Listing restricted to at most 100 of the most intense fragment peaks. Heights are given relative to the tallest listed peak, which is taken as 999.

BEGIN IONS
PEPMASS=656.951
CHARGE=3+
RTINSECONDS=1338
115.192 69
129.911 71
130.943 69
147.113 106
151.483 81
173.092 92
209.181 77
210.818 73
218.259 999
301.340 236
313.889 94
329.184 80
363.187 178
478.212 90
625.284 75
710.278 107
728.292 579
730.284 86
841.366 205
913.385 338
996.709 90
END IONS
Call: ATGHSGGGCISQGQSYDTDK, probability 0.90
Theoretical neutral mass: 1967.8279 Da
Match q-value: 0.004
Protein's organism: Mus musculus
Residues whose order the peaks leave open: A1-T2, G3-C9, S11-Q12, G13-Y16, T18-D19
Marked peaks: 147.113 -> y1, 363.187 -> y3, 478.212 -> y4, 913.385 -> y8, 173.092 -> b2, 728.292 -> b9, 841.366 -> b10, 710.278 -> b9-H2O, 329.184 -> int. ISQ

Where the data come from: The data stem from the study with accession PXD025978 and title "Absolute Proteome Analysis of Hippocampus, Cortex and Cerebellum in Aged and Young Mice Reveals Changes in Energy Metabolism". Sample species: Mus musculus. Recorded for this sample: strain: C57BL/10J; extract: SDS lysate, MED FASP LysC and trypsin digest. Proteins were subjected to digestion with trypsin. Precursors were fragmented using HCD; instrument: Q Exactive HF.